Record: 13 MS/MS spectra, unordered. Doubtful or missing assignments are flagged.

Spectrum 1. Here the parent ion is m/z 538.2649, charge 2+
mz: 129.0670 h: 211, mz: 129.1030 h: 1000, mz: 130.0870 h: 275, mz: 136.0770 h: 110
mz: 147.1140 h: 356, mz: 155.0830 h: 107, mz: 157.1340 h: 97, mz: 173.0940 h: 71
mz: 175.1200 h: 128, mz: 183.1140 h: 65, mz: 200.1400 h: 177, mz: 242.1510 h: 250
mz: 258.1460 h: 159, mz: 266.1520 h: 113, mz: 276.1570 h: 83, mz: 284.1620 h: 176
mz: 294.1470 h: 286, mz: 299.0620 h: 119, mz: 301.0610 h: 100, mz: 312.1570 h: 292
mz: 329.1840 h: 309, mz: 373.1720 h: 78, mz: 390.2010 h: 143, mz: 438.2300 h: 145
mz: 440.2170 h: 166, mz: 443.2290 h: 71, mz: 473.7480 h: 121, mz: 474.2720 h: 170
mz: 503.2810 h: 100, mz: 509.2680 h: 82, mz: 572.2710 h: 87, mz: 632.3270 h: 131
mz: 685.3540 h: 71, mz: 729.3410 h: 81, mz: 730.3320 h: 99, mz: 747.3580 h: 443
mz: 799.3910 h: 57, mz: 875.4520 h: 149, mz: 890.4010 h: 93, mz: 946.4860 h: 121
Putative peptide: EGGSSFNHLK - 60%; alternatively something unlisted - 40%
Explained peaks: 147.1140 y1; 946.4860 y9; 473.7480 y9 2+; 129.1030 y1-H2O; 130.0870 y1-NH3

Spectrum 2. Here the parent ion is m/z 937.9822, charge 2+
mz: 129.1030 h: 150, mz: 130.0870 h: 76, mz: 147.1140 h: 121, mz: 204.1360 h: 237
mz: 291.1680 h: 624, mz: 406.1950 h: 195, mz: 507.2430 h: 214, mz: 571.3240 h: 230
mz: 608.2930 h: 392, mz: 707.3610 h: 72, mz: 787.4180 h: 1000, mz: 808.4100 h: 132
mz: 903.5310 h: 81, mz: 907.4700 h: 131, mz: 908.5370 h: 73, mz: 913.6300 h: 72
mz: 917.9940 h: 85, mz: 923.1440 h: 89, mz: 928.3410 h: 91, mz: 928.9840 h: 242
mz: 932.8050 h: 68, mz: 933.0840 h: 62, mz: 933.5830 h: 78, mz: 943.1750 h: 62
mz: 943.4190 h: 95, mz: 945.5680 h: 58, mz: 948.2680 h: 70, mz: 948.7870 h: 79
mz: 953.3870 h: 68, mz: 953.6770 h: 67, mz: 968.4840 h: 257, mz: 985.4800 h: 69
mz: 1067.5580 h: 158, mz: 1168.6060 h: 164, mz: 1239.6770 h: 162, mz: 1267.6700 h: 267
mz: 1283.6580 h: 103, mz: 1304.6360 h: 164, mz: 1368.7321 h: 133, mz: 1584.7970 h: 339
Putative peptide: VSDIRPGQDVTVTTDSGK - 99%
PTMs: none | Explained intensity: 80% | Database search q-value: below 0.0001 | Residues the ladder does not order: V1-D3, I4-R5, P6-D9
Explained peaks: 147.1140 y1; 204.1360 y2; 291.1680 y3; 406.1950 y4; 507.2430 y5; 608.2930 y6; 707.3610 y7; 808.4100 y8; 907.4700 y9; 1304.6360 y13; 787.4180 y15 2+; 571.3240 b5; 968.4840 b9; 1067.5580 b10; 1168.6060 b11; 1267.6700 b12; 1368.7321 b13; 1584.7970 b15; 129.1030 y1-H2O; 130.0870 y1-NH3; 1239.6770 a12; 928.9840 p-H2O 2+

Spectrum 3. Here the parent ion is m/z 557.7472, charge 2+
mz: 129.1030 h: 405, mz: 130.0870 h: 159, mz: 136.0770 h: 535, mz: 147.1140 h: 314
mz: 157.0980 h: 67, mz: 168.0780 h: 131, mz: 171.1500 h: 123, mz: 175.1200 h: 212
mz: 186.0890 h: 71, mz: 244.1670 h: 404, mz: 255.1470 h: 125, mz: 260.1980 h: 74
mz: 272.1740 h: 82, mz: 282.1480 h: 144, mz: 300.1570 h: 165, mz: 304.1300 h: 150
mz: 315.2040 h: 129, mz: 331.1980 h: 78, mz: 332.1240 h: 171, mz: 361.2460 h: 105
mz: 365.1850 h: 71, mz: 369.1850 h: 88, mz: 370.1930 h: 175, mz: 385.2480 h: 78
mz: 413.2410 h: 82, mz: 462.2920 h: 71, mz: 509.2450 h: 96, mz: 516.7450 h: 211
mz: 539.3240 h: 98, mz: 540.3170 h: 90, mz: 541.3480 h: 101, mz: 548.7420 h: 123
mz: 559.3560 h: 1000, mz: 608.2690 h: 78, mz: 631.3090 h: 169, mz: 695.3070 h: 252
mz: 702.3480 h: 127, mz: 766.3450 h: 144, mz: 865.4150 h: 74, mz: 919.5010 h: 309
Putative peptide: QGYASNEM[+15.9949]AK - 99%
PTMs: oxidation on M8 | Explained intensity: 40% | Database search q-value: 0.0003 | Residues the ladder does not order: Q1-G2, N6-E7, M8-A9
Explained peaks: 147.1140 y1; 365.1850 y3; 608.2690 y5; 695.3070 y6; 766.3450 y7; 186.0890 b2; 129.1030 y1-H2O; 130.0870 y1-NH3; 631.3090 y6-CH4SO; 702.3480 y7-CH4SO; 865.4150 y8-CH4SO; 168.0780 b2-H2O; 332.1240 b3-NH3; 548.7420 p-H2O 2+; 136.0770 immonium Y

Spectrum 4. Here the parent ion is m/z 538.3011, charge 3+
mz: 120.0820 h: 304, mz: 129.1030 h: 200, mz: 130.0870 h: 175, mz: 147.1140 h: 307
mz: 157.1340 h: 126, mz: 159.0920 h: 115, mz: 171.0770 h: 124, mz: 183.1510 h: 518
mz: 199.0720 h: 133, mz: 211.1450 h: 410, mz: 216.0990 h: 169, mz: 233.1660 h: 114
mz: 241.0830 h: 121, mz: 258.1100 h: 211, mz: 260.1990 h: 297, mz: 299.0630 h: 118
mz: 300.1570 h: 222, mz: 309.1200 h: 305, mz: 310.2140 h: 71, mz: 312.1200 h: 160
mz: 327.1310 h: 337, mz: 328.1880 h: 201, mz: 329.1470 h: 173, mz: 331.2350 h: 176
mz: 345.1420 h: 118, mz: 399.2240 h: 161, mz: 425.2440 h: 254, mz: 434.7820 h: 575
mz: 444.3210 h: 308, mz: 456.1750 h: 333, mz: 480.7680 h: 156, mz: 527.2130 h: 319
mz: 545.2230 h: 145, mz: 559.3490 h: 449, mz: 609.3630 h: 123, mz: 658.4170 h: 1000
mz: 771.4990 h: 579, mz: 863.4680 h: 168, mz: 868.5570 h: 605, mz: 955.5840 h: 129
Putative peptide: ESQEALSPLVDLALK - 99%
PTMs: none | Explained intensity: 83% | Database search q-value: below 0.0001 | Residues the ladder does not order: E1-Q3, E4-A5
Explained peaks: 147.1140 y1; 260.1990 y2; 331.2350 y3; 444.3210 y4; 559.3490 y5; 658.4170 y6; 771.4990 y7; 868.5570 y8; 434.7820 y8 2+; 955.5840 y9; 345.1420 b3; 545.2230 b5; 129.1030 y1-H2O; 130.0870 y1-NH3; 199.0720 b2-H2O; 327.1310 b3-H2O; 456.1750 b4-H2O; 527.2130 b5-H2O; 183.1510 PL-CO internal; 211.1450 PL internal; 216.0990 SQ internal; 258.1100 QE internal; 300.1570 DLA internal; 310.2140 PLV internal; 328.1880 LVD internal; 329.1470 QEA internal; 399.2240 VDLA internal; 425.2440 PLVD internal; 609.3630 PLVDLA internal

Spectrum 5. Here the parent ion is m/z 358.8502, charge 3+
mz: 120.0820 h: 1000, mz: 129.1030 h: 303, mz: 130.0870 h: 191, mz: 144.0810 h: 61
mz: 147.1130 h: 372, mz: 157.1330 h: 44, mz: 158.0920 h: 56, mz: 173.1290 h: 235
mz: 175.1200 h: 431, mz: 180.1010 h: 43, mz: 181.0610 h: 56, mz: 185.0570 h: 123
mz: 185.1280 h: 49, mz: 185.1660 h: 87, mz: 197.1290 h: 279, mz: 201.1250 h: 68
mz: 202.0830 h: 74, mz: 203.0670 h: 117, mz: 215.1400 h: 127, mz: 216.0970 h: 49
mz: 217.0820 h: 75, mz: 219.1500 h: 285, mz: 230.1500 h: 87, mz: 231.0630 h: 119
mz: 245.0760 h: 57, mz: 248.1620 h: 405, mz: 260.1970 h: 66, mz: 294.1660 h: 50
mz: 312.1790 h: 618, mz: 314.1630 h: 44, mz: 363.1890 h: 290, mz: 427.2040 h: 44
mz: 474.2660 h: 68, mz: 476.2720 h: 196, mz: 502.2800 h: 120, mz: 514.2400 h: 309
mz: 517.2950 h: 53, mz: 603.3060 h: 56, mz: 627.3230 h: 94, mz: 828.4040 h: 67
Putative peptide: FVGGSLSDHR - 99%
PTMs: none | Explained intensity: 53% | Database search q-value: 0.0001 | Residues the ladder does not order: F1-V2, G3-S5
Explained peaks: 175.1200 y1; 312.1790 y2; 427.2040 y3; 514.2400 y4; 627.3230 y5; 314.1630 y5 2+; 828.4040 y8; 158.0920 y1-NH3; 294.1660 y2-H2O; 219.1500 a2; 173.1290 SL-CO internal; 185.0570 SD-H2O internal; 201.1250 SL internal; 202.0830 GGS internal; 203.0670 SD internal; 120.0820 immonium F

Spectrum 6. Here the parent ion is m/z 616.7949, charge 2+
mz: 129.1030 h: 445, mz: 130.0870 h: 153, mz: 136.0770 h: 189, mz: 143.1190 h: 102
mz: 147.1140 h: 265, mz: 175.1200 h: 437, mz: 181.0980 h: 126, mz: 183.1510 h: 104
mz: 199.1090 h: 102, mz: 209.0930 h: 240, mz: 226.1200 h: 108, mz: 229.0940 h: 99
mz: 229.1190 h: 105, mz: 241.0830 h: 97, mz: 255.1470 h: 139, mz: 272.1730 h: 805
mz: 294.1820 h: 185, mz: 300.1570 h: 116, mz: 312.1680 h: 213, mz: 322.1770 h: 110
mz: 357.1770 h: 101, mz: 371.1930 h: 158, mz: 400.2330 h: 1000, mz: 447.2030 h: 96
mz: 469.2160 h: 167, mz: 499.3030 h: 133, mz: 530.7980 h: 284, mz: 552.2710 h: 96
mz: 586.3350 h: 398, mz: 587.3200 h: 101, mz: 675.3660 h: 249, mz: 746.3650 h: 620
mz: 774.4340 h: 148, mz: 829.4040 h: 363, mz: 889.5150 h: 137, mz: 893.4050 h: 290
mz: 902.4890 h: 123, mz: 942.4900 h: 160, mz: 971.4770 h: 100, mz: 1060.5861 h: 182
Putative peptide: EPIM[+15.9949]C[+57.0215]SNIPR - 99%
PTMs: oxidation on M4 and carbamidomethylation on C5 | Explained intensity: 46% | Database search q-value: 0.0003 | Residues the ladder does not order: P2-I3, N7-I8
Explained peaks: 175.1200 y1; 272.1730 y2; 499.3030 y4; 586.3350 y5; 746.3650 y6; 893.4050 y7; 447.2030 y7 2+; 552.2710 y9 2+; 255.1470 y2-NH3; 829.4040 y7-CH4SO; 942.4900 y8-CH4SO; 209.0930 b2-H2O; 322.1770 b3-H2O; 469.2160 b4-H2O; 199.1090 a2

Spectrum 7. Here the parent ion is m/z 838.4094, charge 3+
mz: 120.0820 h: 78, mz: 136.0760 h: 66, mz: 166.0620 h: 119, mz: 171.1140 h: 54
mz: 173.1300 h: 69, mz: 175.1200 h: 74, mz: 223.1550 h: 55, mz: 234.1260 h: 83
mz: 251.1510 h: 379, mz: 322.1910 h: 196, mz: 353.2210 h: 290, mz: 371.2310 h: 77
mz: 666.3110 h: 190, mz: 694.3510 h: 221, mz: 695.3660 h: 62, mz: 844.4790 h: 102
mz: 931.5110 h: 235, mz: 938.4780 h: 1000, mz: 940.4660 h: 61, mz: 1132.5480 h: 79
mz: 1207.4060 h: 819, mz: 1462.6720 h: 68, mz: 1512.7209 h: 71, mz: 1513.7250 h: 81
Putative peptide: IHAWVQEHGGDTMIPFSGVFER - 90%
PTMs: none | Explained intensity: 53% | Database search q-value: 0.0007 | Protein: Obg-like ATPase 1 (YchF1, Q9SA73) | Residues the ladder does not order: I1-H2, W4-H8, G9-T12, P15-F16, S17-E21
Explained peaks: 175.1200 y1; 694.3510 y6; 938.4780 y8; 1512.7209 y14; 251.1510 b2; 322.1910 b3; 666.3110 b12 2+; 1462.6720 b13; 223.1550 a2; 120.0820 immonium F; 1513.7250 y14 M+1

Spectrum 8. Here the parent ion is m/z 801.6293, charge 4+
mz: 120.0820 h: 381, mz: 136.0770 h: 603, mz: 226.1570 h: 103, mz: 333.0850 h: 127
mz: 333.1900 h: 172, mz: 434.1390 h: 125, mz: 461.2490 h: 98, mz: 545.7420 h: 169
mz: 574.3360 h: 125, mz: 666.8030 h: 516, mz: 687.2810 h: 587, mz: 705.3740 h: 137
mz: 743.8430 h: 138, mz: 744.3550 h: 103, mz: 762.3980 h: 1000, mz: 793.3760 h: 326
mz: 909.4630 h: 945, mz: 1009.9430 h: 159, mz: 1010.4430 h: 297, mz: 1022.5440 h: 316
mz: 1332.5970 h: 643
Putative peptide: DRPPGHDWELEPGVTC[+57.0215]GDYLFGMLQGTR - 90%
PTMs: carbamidomethylation on C16 | Explained intensity: 89% | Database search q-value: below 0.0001 | Residues the ladder does not order: D1-E9, L10-E11, P12-G13, T15-D18, G26-R28
Explained peaks: 333.1900 y3; 461.2490 y4; 574.3360 y5; 705.3740 y6; 762.3980 y7; 909.4630 y8; 1022.5440 y9; 545.7420 b9 2+; 1332.5970 b11; 666.8030 b11 2+; 743.8430 b13 2+; 793.3760 b14 2+; 1009.9430 b18 2+; 333.0850 C[+57.0215]GD internal; 434.1390 TC[+57.0215]GD internal; 120.0820 immonium F; 136.0770 immonium Y; 1010.4430 b18 2+ M+1

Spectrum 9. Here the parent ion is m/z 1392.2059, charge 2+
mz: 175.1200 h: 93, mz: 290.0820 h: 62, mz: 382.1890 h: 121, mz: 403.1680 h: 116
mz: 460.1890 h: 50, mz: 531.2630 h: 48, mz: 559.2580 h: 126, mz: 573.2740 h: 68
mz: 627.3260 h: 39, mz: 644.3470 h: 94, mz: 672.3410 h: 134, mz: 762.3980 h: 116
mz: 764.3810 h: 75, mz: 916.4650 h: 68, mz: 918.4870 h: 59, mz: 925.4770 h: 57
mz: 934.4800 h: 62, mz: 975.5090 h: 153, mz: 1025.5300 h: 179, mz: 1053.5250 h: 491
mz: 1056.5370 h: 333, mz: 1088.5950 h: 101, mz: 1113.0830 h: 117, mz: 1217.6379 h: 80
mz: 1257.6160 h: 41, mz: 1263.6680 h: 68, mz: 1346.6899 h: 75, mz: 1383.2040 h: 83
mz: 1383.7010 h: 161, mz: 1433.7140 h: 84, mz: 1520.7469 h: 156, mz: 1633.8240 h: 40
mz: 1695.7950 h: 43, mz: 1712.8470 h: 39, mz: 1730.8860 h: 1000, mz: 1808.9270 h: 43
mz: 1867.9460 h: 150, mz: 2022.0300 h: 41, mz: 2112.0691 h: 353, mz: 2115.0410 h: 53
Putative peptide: VGIC[+57.0215]ELPFHPISSEEIGGVGGTC[+57.0215]VIR - 99%
PTMs: carbamidomethylation on C4 and carbamidomethylation on C23 | Explained intensity: 93% | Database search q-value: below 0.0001 | Residues the ladder does not order: V1-I3, C4-E5, P7-F8, G18-V19, G20-I25
Explained peaks: 175.1200 y1; 762.3980 y7; 918.4870 y9; 975.5090 y10; 1088.5950 y11; 1217.6379 y12; 1346.6899 y13; 1433.7140 y14; 1520.7469 y15; 1633.8240 y16; 1730.8860 y17; 1867.9460 y18; 934.4800 y18 2+; 2112.0691 y20; 1056.5370 y20 2+; 1113.0830 y21 2+; 1257.6160 y23 2+; 559.2580 b5; 672.3410 b6; 916.4650 b8; 1053.5250 b9; 1263.6680 b11; 2022.0300 b19; 925.4770 y18-H2O 2+; 531.2630 a5; 644.3470 a6; 1025.5300 a9; 1383.2040 p-H2O 2+; 1383.7010 p-NH3 2+; 290.0820 C[+57.0215]E internal; 382.1890 PFH internal; 403.1680 IC[+57.0215]E internal; 460.1890 GIC[+57.0215]E internal

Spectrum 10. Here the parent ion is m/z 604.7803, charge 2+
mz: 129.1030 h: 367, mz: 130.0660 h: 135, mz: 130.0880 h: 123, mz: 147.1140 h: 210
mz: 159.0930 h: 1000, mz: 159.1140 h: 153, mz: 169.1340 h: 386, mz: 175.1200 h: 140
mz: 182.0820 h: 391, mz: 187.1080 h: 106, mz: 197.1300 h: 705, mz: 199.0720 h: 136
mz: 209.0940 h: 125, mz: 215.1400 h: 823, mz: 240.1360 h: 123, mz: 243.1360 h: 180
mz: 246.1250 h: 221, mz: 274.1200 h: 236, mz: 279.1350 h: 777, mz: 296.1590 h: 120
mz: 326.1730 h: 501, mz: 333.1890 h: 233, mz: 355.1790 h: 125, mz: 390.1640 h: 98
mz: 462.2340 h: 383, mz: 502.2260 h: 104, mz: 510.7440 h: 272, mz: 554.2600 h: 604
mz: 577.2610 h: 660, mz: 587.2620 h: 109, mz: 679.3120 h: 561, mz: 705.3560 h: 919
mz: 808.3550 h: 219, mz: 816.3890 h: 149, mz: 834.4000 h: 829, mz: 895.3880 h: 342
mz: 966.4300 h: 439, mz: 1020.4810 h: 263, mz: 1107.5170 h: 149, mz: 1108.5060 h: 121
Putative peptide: EIASEGSC[+57.0215]EVK - 99%
PTMs: carbamidomethylation on C8 | Explained intensity: 26% | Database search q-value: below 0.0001 | Protein: At5g12410 (At5g12410, Q94CK1) | Residues the ladder does not order: E1-I2, S7-V10
Explained peaks: 147.1140 y1; 679.3120 y6; 808.3550 y7; 895.3880 y8; 966.4300 y9; 243.1360 b2; 587.2620 b6; 129.1030 y1-H2O; 130.0880 y1-NH3; 296.1590 b3-H2O; 215.1400 a2

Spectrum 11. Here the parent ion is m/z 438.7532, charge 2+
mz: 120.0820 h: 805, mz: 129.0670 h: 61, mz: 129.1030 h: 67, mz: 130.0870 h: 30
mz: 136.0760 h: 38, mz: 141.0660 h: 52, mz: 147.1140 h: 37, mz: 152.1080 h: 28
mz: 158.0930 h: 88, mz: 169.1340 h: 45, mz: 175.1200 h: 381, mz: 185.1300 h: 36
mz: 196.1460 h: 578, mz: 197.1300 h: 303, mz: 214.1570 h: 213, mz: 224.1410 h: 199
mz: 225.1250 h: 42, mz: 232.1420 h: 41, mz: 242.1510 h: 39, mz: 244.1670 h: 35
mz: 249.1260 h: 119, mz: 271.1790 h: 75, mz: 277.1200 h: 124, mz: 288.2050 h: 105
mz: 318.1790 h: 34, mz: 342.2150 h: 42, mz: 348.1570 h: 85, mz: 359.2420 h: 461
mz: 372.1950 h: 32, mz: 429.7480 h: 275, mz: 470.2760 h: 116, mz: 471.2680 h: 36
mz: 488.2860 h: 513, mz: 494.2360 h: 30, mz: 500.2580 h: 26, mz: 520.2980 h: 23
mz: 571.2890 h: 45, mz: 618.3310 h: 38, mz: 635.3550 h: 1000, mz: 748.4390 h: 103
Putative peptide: QLFEALR - 70%; alternatively QLFEAIR - 25%
Explained peaks (best match): 175.1200 y1; 288.2050 y2; 359.2420 y3; 488.2860 y4; 635.3550 y5; 318.1790 y5 2+; 748.4390 y6; 242.1510 b2; 158.0930 y1-NH3; 271.1790 y2-NH3; 342.2150 y3-NH3; 470.2760 y4-H2O; 618.3310 y5-NH3; 224.1410 b2-H2O; 225.1250 b2-NH3; 372.1950 b3-NH3; 500.2580 b4-H2O; 571.2890 b5-H2O; 214.1570 a2; 429.7480 p-H2O 2+; 185.1300 AL internal; 249.1260 FE-CO internal; 277.1200 FE internal; 348.1570 FEA internal; 120.0820 immonium F

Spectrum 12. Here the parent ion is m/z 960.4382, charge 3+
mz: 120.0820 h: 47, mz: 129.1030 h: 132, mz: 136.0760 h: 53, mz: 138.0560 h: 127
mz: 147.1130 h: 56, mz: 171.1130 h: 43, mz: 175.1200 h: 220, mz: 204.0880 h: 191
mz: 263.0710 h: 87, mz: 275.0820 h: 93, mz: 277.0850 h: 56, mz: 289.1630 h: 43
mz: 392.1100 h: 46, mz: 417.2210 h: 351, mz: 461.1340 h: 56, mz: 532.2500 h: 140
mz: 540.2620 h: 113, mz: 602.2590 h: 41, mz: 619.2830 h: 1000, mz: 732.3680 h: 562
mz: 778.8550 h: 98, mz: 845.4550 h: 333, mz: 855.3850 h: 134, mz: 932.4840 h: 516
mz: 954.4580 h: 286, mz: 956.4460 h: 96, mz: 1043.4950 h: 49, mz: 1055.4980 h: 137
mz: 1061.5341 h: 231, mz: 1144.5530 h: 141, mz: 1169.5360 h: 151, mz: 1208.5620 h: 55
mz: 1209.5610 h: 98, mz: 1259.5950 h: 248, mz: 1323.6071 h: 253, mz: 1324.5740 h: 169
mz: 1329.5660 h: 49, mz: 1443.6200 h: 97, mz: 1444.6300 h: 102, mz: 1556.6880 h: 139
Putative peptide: VAMTHPM[+15.9949]AVTNC[+57.0215]NIDM[+15.9949]ESLISDQNR - 95%; alternatively VAM[+15.9949]THPMAVTNC[+57.0215]NIDM[+15.9949]ESLISDQNR - 5%
PTMs: oxidation on M7, carbamidomethylation on C12 and oxidation on M16 | Explained intensity: 82% | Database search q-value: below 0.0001 | Protein: Coatomer subunit gamma (At4g34450, Q0WW26) | Residues the ladder does not order: V1-A2, M3-H5, P6-A8
Explained peaks (best match): 175.1200 y1; 289.1630 y2; 417.2210 y3; 532.2500 y4; 619.2830 y5; 732.3680 y6; 845.4550 y7; 932.4840 y8; 1061.5341 y9; 1208.5620 y10; 1323.6071 y11; 171.1130 b2; 540.2620 b5; 855.3850 b8; 954.4580 b9; 1055.4980 b10; 1169.5360 b11; 1329.5660 b12; 1443.6200 b13; 1556.6880 b14; 778.8550 b14 2+; 602.2590 y5-NH3; 1259.5950 y11-CH4SO; 263.0710 DM[+15.9949] internal; 275.0820 NC[+57.0215] internal; 277.0850 M[+15.9949]E internal; 1444.6300 b13 M+1

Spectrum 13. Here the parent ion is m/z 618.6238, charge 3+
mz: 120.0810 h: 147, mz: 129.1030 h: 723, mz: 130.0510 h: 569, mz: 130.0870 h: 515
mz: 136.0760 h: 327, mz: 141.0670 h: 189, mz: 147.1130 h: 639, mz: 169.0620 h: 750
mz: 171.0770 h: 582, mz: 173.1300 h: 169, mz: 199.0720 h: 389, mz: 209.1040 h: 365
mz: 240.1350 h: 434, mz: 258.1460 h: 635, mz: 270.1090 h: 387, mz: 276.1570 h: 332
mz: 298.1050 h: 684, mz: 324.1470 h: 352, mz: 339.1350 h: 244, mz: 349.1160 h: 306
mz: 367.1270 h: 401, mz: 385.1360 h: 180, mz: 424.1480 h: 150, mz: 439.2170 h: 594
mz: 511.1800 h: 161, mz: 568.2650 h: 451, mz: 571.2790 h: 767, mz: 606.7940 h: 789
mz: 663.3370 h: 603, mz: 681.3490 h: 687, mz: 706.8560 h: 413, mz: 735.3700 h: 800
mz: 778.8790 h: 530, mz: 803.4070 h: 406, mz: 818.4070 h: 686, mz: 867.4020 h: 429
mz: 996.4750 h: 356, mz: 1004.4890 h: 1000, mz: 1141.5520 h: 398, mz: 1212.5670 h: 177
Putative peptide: [-17.0265]-QGESGSIAHWHLEYEK - 99%
PTMs: cyclisation to pyroglutamate on the N-terminus | Explained intensity: 78% | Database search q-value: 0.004 | Protein: MLP-like protein 43 (MLP43, Q9SSK5) | Residues the ladder does not order: Q1-G2
Explained peaks: 147.1130 y1; 276.1570 y2; 439.2170 y3; 568.2650 y4; 681.3490 y5; 818.4070 y6; 1004.4890 y7; 1141.5520 y8; 571.2790 y8 2+; 1212.5670 y9; 606.7940 y9 2+; 663.3370 y10 2+; 706.8560 y11 2+; 735.3700 y12 2+; 778.8790 y13 2+; 169.0620 b2; 298.1050 b3; 385.1360 b4; 129.1030 y1-H2O; 130.0870 y1-NH3; 258.1460 y2-H2O; 367.1270 b4-H2O; 424.1480 b5-H2O; 511.1800 b6-H2O; 141.0670 a2; 270.1090 a3; 209.1040 AH internal; 324.1470 HW internal; 136.0760 immonium Y

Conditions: Species sampled: Arabidopsis thaliana. The proteins underwent trypsin digestion. The spectra were recorded on Q Exactive.